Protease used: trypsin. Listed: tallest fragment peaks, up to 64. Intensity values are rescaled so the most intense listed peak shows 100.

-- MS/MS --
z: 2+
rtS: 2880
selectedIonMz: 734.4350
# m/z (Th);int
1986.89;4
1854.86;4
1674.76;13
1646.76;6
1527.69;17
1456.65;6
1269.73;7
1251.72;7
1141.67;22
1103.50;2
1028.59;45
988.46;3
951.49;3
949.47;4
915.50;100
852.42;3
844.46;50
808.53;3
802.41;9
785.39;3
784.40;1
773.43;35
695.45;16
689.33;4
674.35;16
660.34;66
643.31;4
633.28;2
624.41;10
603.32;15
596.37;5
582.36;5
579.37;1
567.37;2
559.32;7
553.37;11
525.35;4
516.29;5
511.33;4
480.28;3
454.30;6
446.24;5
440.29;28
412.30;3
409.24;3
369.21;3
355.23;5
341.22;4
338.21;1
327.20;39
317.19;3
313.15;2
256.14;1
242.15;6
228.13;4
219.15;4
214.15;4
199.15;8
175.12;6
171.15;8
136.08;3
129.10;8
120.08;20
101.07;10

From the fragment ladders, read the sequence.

The precursor's neutral mass is 1466.855 Da, given m/z 734.4350 and charge 2+.

Series: y; read from: C-terminus; start: water plus a proton (19.018):
y1 175.12: +156.10 = R
y? 516.29: +341.17 = an open gap
y? 603.32: +87.03 = S
y? 660.34: +57.02 = G
y? 773.43: +113.09 = L/I
y? 844.46: +71.03 = A
y? 915.50: +71.04 = A
y? 1028.59: +113.09 = L/I
y? 1141.67: +113.08 = L/I
y? 1269.73: +128.06 = Q
Taking the last y ion from MH+ leaves 198.13 = maybe V + V

b series, N-terminal end first, starting from the mass of a proton (1.007):
b2 199.15: +198.14 = maybe V + V
b3 327.20: +128.05 = Q
b4 440.29: +113.09 = L/I
b5 553.37: +113.08 = L/I
b6 624.41: +71.04 = A
b7 695.45: +71.04 = A
b8 808.53: +113.08 = L/I

So far the sequence reads {198.14}QLLAALGS{341.17}R, with masses in place of the unread parts. I and L are not distinguished.

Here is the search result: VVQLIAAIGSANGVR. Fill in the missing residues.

198.14 Da is VV, whose residues add up to 198.137.
341.17 Da is ANGV, whose residues add up to 341.170.
Peptide mass: 1466.857 Da (calculated).

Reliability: very high
What each peak is: y1 (175.12), y5 (516.29), y6 (603.32), y7 (660.34), y8 (773.43), y9 (844.46), y10 (915.50), y11 (1028.59), y12 (1141.67), y13 (1269.73), b2 (199.15), b3 (327.20), b4 (440.29), b5 (553.37), b6 (624.41), b7 (695.45), b8 (808.53), y7-17 (643.31), y13-18 (1251.72), int(QL-28) (214.15), int(QL) (242.15), int(VQL) (341.22), int(QLI) (355.23), int(VQLI) (454.30), imm(Q) (101.07)